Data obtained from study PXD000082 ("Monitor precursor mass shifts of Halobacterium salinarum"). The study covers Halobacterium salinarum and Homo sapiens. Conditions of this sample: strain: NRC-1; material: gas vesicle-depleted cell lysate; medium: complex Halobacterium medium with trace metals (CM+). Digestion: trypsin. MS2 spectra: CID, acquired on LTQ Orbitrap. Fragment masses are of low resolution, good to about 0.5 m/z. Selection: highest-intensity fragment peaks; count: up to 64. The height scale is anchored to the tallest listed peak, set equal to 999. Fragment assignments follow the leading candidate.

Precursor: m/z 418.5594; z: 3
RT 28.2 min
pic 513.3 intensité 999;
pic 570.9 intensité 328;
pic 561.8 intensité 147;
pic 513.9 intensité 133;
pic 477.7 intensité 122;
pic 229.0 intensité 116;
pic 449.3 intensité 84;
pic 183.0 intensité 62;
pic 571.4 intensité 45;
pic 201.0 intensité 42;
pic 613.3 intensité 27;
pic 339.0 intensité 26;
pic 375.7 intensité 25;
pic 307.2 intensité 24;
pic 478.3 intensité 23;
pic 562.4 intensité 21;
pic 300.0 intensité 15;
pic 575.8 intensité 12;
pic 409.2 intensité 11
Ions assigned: b2 at 229.0, b3 at 300.0, y5^2+ at 307.2, b4-18 at 339.0, y6^2+ at 375.7, y7^2+ at 449.3, y8^2+ at 477.7, y9^2+ at 513.3, y10-18^2+ at 561.8, y10^2+ at 570.9, y5 at 613.3
Interpretation: LDAGFHPDLLR (very strong)
PTMs: none
Chemical formula: C57H88N16O16
Calculated monoisotopic mass: 1252.6564 Da
Error: -0.0 ppm
Intensity explained: 85%
Cleavages seen: 6 of 10
Protein: Methionine--tRNA ligase (metG, Q9HSA4)
Protein positions: 353-363
Organism: Halobacterium salinarum
Precursor neutral mass: 1252.656 Da
Order not fixed by the main ion series: P7-R11